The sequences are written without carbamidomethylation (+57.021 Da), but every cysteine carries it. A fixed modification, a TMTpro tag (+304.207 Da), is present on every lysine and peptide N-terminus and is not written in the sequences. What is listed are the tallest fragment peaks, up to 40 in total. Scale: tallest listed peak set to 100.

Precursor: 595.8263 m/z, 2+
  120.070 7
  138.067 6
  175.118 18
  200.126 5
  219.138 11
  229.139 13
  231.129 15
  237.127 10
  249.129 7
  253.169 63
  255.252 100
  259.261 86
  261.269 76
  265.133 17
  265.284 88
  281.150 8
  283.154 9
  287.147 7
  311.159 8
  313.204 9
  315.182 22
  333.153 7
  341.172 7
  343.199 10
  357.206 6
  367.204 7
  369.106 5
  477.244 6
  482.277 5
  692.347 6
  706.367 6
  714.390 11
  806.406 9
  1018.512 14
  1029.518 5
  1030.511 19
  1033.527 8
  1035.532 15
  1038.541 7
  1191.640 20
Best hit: GDNTPNLR
Match confidence: strong
Elemental formula: C43[13C]7H84N14[15N]2O17
Monoisotopic mass: 1189.6376 Da
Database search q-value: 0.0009
Measured neutral mass: 1189.638 Da
Stretches of unproven order: G1-D2, N3-T4, P5-L7
Ions assigned: y1 (175.118), y6 (714.390), b4 (692.347), y4-NH3 (482.277)

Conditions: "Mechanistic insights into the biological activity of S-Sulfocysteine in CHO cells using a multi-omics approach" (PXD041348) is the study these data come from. The sample was taken from Cricetulus griseus. Sample details: run type: fraction series; strain: CHO-K1 GS; material: cells; extract: tryptic peptides, high pH reversed-phase fraction; fraction: fraction 1. The enzyme used for digestion was trypsin. These spectra were measured on timsTOF Pro.